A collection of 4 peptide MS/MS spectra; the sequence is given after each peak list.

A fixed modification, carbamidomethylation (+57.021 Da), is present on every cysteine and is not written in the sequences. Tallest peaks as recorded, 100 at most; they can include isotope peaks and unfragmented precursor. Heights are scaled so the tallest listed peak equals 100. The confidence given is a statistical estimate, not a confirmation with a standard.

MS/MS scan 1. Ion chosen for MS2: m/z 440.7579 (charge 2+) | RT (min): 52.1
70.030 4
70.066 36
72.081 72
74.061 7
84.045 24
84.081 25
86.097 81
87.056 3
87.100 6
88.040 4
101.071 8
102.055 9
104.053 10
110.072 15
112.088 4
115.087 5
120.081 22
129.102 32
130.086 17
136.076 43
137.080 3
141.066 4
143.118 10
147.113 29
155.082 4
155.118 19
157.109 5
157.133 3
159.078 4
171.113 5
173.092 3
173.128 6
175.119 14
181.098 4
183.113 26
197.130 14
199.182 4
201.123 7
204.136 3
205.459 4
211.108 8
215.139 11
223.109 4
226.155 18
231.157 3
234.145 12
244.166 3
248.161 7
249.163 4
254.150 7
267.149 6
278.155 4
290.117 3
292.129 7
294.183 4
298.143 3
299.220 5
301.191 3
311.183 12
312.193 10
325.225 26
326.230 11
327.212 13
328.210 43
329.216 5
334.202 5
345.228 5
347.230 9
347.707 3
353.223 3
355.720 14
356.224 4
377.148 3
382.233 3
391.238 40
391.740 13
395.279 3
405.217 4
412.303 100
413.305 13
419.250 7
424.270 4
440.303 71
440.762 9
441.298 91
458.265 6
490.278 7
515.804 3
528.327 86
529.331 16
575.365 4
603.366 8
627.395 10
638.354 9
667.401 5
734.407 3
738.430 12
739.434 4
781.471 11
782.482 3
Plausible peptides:
* RGYLLMK 0.85
PTMs: none | Chemical formula: C40H69N11O9S | Matched intensity: 23% | Backbone bonds with an ion: 4 of 6
Assigned peaks: y1 at 147.11 | y2 at 278.16 | y3 at 391.24 | y5 at 667.40 | y5(2+) at 334.20 | b4 at 490.28 | b5 at 603.37 | b6 at 734.41 | y1-H2O at 129.10 | y1-NH3 at 130.09 | precursor(2+) at 440.76 | K-NH3 immonium at 84.08 | L/I immonium at 86.10 | M immonium at 104.05 | R-NH3 immonium at 112.09 | Y immonium at 136.08 | L/I immonium isotope at 87.10 | Y immonium isotope at 137.08

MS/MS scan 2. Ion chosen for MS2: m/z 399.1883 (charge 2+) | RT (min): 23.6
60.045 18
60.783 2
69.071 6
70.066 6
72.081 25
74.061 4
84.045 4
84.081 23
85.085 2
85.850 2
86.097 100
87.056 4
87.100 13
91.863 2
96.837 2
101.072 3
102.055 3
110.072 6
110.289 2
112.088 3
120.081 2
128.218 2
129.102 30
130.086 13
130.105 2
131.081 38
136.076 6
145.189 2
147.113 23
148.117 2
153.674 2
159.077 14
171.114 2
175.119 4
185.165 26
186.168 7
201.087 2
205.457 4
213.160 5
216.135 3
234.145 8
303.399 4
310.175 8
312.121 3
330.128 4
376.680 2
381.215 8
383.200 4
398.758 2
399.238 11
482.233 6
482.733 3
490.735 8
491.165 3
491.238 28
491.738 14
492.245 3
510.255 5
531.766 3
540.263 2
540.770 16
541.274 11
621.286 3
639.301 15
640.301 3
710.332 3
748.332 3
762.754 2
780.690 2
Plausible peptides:
* SAEEAYK 0.99
PTMs: none | Chemical formula: C34H52N8O14 | Matched intensity: 38% | Backbone bonds with an ion: 6 of 6
Assigned peaks: y1 at 147.11 | y2 at 310.18 | y3 at 381.22 | y4 at 510.26 | y5 at 639.30 | y6 at 710.33 | b2 at 159.08 | y1-H2O at 129.10 | y1-NH3 at 130.09 | y4-H2O at 492.25 | y5-H2O at 621.29 | a1 at 60.05 | a2 at 131.08 | int AEE-H2O at 312.12 | int AEE at 330.13 | E-H2O immonium at 84.05 | K-NH3 immonium at 84.08 | E immonium at 102.06 | Y immonium at 136.08 | K-NH3 immonium isotope at 85.09 | y1-H2O isotope at 130.11 | y1 isotope at 148.12 | y5 isotope at 640.30

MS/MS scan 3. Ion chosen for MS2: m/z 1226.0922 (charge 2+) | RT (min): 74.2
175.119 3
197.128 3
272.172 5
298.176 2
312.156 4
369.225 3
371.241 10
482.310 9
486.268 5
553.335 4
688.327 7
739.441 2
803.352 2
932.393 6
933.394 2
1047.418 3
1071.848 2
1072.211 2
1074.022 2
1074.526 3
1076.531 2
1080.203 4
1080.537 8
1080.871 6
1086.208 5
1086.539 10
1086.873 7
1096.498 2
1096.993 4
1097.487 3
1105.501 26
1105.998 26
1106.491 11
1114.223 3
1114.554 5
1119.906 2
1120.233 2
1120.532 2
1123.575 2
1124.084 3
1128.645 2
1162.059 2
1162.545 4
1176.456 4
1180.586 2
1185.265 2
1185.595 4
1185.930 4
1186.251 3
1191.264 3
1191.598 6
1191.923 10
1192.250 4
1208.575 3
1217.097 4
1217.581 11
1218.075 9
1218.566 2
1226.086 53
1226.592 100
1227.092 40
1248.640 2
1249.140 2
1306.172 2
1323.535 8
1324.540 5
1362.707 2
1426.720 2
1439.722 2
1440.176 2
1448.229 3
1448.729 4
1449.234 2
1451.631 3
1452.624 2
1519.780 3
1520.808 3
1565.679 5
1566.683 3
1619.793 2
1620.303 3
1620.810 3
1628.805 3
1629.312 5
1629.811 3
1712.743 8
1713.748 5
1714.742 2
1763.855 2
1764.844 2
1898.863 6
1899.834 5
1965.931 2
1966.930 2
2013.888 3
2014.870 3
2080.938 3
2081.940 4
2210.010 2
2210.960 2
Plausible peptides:
* KLPVDSVFNKFEDEDSDDVPR 0.99
PTMs: none | Chemical formula: C107H163N27O39 | Matched intensity: 70% | Backbone bonds with an ion: 17 of 20
Assigned peaks: y1 at 175.12 | y2 at 272.17 | y3 at 371.24 | y4 at 486.27 | y6 at 688.33 | y7 at 803.35 | y8 at 932.39 | y9 at 1047.42 | y10 at 1176.46 | y11 at 1323.54 | y12 at 1451.63 | y13 at 1565.68 | y14 at 1712.74 | y16 at 1898.86 | y17 at 2013.89 | y19 at 2210.01 | y19(2+) at 1105.50 | y20(2+) at 1162.06 | b5 at 553.34 | b7 at 739.44 | b10 at 1128.65 | b13 at 1519.78 | b15 at 1763.86 | b17 at 1965.93 | b18 at 2080.94 | y19-H2O(2+) at 1096.50 | y19-NH3(2+) at 1096.99 | precursor-H2O(2+) at 1217.10 | precursor-NH3(2+) at 1217.58 | precursor(2+) at 1226.09 | int PV at 197.13 | int PVD at 312.16 | y8 isotope at 933.39 | y19-NH3(2+) isotope at 1097.49 | y19(2+) isotope at 1106.00 | y19(2+) 2nd isotope at 1106.49 | precursor-NH3(2+) isotope at 1218.08 | precursor(2+) isotope at 1226.59 | precursor(2+) 2nd isotope at 1227.09 | y11 isotope at 1324.54 | y12 isotope at 1452.62 | y13 isotope at 1566.68 | y14 isotope at 1713.75 | y14 2nd isotope at 1714.74 | b15 isotope at 1764.84 | b17 isotope at 1966.93 | b18 isotope at 2081.94

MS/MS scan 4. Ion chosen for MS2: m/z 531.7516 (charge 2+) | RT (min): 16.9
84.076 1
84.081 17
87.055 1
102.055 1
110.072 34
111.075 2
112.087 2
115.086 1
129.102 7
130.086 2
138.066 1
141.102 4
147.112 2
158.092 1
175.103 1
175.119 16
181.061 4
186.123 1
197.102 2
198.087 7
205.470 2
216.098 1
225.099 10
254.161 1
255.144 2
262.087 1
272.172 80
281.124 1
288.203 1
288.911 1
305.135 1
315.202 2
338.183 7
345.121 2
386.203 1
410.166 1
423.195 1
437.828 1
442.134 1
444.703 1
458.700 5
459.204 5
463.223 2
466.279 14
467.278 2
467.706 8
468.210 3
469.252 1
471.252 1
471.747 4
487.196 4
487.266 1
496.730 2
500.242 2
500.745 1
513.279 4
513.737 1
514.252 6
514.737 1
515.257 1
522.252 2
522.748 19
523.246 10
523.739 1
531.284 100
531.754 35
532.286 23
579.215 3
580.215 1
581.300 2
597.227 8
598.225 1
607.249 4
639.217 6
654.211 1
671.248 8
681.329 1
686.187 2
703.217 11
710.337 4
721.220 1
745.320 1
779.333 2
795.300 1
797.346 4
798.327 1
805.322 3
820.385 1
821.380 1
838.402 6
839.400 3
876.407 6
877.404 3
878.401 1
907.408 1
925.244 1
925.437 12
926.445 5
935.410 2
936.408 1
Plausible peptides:
* HSQEDYRK 0.99
PTMs: none | Chemical formula: C44H67N15O16 | Matched intensity: 36% | Backbone bonds with an ion: 6 of 7
Assigned peaks: y1 at 147.11 | y3 at 466.28 | y4 at 581.30 | y5 at 710.34 | y6 at 838.40 | y7 at 925.44 | y7(2+) at 463.22 | b2 at 225.10 | b5 at 597.23 | b7(2+) at 458.70 | y1-H2O at 129.10 | y1-NH3 at 130.09 | y6-H2O at 820.39 | b5-H2O at 579.22 | a2 at 197.10 | precursor-H2O(2+) at 522.75 | precursor(2+) at 531.75 | K-NH3 immonium at 84.08 | E immonium at 102.06 | H immonium at 110.07 | R-NH3 immonium at 112.09 | H immonium isotope at 111.08 | b7(2+) isotope at 459.20 | y3 isotope at 467.28 | precursor-H2O(2+) isotope at 523.25 | b5-H2O isotope at 580.22 | y6 isotope at 839.40 | y7 isotope at 926.45

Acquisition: Species: Homo sapiens. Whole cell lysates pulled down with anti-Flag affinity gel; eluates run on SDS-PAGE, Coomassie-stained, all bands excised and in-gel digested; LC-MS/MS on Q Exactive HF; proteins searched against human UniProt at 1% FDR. Conditions of this sample: material: cells; extract: anti-Flag immunoprecipitation. Digestion enzyme: trypsin. Peptides were fragmented with HCD and the spectra were recorded on Q Exactive HF.